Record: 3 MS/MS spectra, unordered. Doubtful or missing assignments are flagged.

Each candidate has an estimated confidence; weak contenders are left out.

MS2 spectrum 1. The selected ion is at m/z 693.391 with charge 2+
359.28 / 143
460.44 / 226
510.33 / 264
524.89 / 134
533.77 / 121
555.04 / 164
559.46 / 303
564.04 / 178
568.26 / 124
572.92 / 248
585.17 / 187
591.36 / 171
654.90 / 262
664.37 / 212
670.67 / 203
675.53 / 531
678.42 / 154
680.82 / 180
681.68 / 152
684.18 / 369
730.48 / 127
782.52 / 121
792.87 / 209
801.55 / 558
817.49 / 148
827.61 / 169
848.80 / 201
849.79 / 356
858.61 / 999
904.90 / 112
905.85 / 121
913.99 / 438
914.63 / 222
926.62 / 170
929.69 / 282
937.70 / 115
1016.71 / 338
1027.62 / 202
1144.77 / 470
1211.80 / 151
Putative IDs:
- (+57.02)-ALQSAGLEVTAIR | 55%
Assigned peaks: 359.28 y3, 460.44 y4, 510.33 b5-18, 559.46 y5, 564.04 y11-18^2+, 572.92 y11^2+, 684.18 parent-18^2+, 801.55 y7, 827.61 b8, 858.61 y8, 926.62 b9, 929.69 y9, 1016.71 y10, 1027.62 b10, 1144.77 y11, 1211.80 b12

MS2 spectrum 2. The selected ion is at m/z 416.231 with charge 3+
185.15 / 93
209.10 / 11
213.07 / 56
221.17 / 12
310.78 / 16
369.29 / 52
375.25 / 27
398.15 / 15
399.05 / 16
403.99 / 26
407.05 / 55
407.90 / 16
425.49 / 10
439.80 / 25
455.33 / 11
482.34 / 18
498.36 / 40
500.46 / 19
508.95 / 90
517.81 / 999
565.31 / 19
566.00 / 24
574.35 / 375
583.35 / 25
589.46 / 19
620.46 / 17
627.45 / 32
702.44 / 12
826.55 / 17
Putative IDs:
- VLAHAQEEAIR(+10.01) | 99%
Calculated mass: 1245.6705 Da; Explained intensity: 82%; Taxon: Staphylococcus aureus; Residues the ladder does not order: A3-Q6, A9-I10
Assigned peaks: 185.15 y1, 369.29 y3, 375.25 b7^2+, 439.80 b8^2+, 498.36 y4, 508.95 y9-18^2+, 517.81 y9^2+, 574.35 y10^2+, 620.46 b6, 627.45 y5

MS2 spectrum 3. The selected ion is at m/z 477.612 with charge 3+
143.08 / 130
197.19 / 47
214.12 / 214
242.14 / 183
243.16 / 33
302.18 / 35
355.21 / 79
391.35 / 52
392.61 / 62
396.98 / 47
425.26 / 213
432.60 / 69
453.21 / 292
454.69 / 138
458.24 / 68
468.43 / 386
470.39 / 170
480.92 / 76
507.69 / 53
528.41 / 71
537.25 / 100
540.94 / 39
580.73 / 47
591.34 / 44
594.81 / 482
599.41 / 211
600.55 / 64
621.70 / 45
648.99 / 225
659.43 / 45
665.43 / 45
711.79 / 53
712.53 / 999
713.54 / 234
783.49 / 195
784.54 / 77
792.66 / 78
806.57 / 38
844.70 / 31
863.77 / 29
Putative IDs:
- EIDIPASK(+8.01)VPAFK(+8.01) | 99%
Calculated mass: 1429.8152 Da; Explained intensity: 24%; Taxon: Staphylococcus aureus; Residues the ladder does not order: E1-I2, S7-V9, P10-A11, F12-K13
Assigned peaks: 302.18 y2, 432.60 y8^2+, 453.21 b4-18 or y4-17, 470.39 y4, 480.92 y9^2+, 537.25 y10^2+, 594.81 y11^2+, 792.66 y7

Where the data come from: The sample was obtained from Staphylococcus aureus subsp. aureus str. Newman. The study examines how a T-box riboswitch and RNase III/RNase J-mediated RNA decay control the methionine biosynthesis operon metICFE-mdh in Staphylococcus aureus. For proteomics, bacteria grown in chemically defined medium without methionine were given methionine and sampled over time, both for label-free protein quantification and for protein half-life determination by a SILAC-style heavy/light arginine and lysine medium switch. The digest was prepared with trypsin. MS2 resolution: low (0.5 m/z tolerance).